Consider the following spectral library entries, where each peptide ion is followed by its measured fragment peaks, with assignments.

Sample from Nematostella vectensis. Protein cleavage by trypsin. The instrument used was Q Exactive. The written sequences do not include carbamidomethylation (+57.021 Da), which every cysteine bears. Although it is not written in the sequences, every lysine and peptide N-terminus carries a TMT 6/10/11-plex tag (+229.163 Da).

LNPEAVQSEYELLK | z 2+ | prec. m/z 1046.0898
110.071	52	?
120.080	55	?
136.075	142	immonium Y
138.054	30	?
140.047	182	?
158.136	31	?
159.091	42	?
164.047	31	?
168.065	48	?
175.118	170	?
176.159	170	?
188.159	92	?
227.101	39	PE internal
228.134	30	VQ internal
230.169	999	tag ion
248.180	72	?
266.078	38	?
289.093	31	?
293.112	31	EY internal
298.138	59	PEA internal
307.104	55	?
315.258	158	a1
325.114	30	?
343.253	373	b1
362.205	46	?
369.211	40	?
376.274	425	y1
390.199	119	?
412.181	36	NPEA internal
429.301	99	a2
457.296	366	b2
489.358	145	y2
602.441	144	y3
655.394	37	a4
683.390	141	b4
731.319	42	?
731.483	69	y4
754.426	209	b5
853.495	134	b6
865.412	30	?
894.547	72	y5
967.447	53	?
969.810	72	?
970.146	193	?
970.480	210	?
976.785	30	?
981.556	87	b7
982.789	46	?
1014.527	34	?
1023.586	44	y6
1110.618	82	y7
1197.626	75	b9
1238.679	64	y8
1337.745	58	y9
1375.631	33	?
1408.771	47	y10
1489.718	54	b11
1603.790	40	?
1635.880	148	?
1716.882	37	?
1749.904	58	?
1934.050	103	?
2008.082	32	?
2074.153	42	?
How sure: very high, 99%

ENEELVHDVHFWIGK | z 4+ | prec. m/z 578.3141
102.055	156	immonium E
103.056	25	?
110.071	756	immonium H
120.080	618	immonium F
132.080	39	?
159.091	661	immonium W
166.060	22	?
170.059	30	?
175.086	80	?
176.159	21	?
187.086	30	?
198.075	21	?
209.139	26	VH-CO internal
230.169	141	tag ion
237.134	82	VH internal
247.133	18	?
253.092	152	HD internal
255.148	33	?
257.138	26	HF-CO internal
272.174	70	?
276.167	17	?
285.133	32	HF internal
301.652	21	?
306.159	59	FW-CO internal
324.165	19	?
334.151	97	FW internal
352.160	150	VHD internal
376.274	123	y1
380.155	37	?
384.202	34	VHF internal
432.293	27	?
433.296	999	y2
451.228	17	VHDV internal
461.225	39	?
473.254	79	b2
489.218	57	HDVH internal
508.796	16	y6(2+)
546.379	577	y3
588.288	16	?
597.790	19	?
602.295	172	b3
608.292	24	?
636.284	37	?
715.431	26	y4-NH3
731.338	358	b4
732.457	210	y4
816.427	44	a5
822.365	35	?
844.421	241	b5
879.524	82	y5
943.489	196	b6
1016.584	24	y6
1080.546	87	b7
1123.590	34	?
1195.574	719	b8
1266.646	73	a9
1294.641	342	b9
1367.742	42	y9
1385.696	17	?
1403.706	222	a10
1431.700	239	b10
1550.773	54	a11
1578.762	34	b11
1720.886	37	?
How sure: very high, 99%